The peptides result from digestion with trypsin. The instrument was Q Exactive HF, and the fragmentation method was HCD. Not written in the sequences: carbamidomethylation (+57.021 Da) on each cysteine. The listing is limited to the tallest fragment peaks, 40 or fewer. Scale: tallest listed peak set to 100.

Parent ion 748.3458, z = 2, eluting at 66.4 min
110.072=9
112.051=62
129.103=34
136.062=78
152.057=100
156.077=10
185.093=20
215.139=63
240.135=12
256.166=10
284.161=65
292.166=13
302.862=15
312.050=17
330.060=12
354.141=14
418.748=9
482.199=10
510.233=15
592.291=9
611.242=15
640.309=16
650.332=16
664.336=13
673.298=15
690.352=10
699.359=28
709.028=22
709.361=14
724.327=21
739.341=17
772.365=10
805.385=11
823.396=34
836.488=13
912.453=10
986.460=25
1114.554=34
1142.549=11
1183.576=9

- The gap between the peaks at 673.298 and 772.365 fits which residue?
  Measured gap 99.067 versus residue mass 99.068: a match to valine (V).

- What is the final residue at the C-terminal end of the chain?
  Valine (V)

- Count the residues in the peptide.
  13 amino acid residues.

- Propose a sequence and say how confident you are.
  {"TDHGAEIVYKS[+79.9663]PV": "almost certain, 99%"}

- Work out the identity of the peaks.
  immonium H at 110.07 | y2 at 215.14 | y3-H3PO4 at 284.16 | internal-YK at 292.17 | b3 at 354.14 | b5 at 482.20 | y4 at 510.23 | b11-H3PO4++ at 592.29 | b6 at 611.24 | y11++ at 640.31 | y5 at 673.30 | precursor-H3PO4++ at 699.36 | b7 at 724.33 | precursor-H2O++ at 739.34 | y6 at 772.37 | b8-H2O at 805.39 | b8 at 823.40 | b9 at 986.46 | b10 at 1114.55 | y10 at 1142.55 | b11-H3PO4 at 1183.58

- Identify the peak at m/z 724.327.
  The m/z 724.327 peak is b7, meaning the first 7 residues (TDHGAEI), charge 1+.